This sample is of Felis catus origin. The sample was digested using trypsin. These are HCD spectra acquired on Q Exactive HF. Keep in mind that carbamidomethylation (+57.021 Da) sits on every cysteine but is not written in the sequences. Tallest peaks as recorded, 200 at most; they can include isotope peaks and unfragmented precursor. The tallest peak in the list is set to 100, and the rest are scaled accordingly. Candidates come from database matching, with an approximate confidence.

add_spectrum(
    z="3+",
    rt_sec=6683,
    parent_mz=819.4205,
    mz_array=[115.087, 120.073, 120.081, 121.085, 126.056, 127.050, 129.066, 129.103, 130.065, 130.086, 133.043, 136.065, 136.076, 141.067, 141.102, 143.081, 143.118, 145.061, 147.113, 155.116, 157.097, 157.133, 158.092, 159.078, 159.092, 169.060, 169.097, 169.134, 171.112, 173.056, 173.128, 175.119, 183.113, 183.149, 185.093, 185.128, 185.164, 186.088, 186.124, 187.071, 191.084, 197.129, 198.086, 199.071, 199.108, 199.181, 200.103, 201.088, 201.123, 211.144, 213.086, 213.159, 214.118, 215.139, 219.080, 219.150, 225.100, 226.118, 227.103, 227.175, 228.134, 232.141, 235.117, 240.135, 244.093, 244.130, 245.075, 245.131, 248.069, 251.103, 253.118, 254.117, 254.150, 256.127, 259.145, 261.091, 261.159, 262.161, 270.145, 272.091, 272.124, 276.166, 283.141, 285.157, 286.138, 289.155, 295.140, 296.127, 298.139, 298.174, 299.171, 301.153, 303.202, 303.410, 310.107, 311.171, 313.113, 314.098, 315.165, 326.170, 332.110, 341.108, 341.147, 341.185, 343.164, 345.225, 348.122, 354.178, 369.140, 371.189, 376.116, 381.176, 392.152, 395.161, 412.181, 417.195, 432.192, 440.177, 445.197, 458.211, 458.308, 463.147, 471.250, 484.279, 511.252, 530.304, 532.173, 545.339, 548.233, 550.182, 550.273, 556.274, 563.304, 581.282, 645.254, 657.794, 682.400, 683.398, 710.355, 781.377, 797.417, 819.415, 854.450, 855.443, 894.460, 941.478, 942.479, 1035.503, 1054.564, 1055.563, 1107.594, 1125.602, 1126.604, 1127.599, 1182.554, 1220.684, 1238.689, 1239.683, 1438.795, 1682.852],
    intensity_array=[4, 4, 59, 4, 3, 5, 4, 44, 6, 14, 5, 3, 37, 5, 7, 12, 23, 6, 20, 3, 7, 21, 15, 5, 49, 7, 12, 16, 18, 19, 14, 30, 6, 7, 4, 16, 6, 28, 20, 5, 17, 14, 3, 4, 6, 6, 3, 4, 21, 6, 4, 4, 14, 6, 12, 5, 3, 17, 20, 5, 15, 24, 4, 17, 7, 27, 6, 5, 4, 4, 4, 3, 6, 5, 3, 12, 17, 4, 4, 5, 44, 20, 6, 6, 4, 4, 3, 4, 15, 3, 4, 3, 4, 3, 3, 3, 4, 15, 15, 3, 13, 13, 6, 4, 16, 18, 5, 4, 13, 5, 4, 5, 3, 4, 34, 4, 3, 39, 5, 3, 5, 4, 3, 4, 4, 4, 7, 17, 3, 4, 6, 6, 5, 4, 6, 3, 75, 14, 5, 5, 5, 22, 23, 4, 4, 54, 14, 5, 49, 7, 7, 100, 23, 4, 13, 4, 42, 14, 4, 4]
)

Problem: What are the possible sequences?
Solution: DGVANVSMEDSLIALSGDHSIIGR 99%

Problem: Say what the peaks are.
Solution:
a(2)	145.061
y(1)-17	158.092
b(2)	173.056
y(1)	175.119
int. GVA	228.134
y(2)	232.141
a(3)	244.130
a(3) 13C	245.131
b(3)-18	254.117
b(3)	272.124
int. NVS-18	283.141
int. VAN	285.157
int. NVS	301.153
int. EDS-18	314.098
a(4)	315.165
int. EDS	332.110
b(4)	343.164
y(3)	345.225
int. SME	348.122
int. MED	376.116
int. NVSM	432.192
b(5)-17	440.177
int. EDSL	445.197
y(4)	458.308
int. SMED	463.147
y(9)^2	471.250
y(5)	545.339
b(6)	556.274
y(11)^2	563.304
y(6)	682.400
y(6) 13C	683.398
y(8)	854.450
y(9)	941.478
y(9) 13C	942.479
y(10)	1054.564
y(10) 13C	1055.563
y(11)-18	1107.594
y(11)	1125.602
y(11) 13C	1126.604
y(11) 13C2	1127.599
y(12)-18	1220.684
y(12)	1238.689
y(12) 13C	1239.683
y(14)	1438.795

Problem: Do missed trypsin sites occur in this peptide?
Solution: There are none.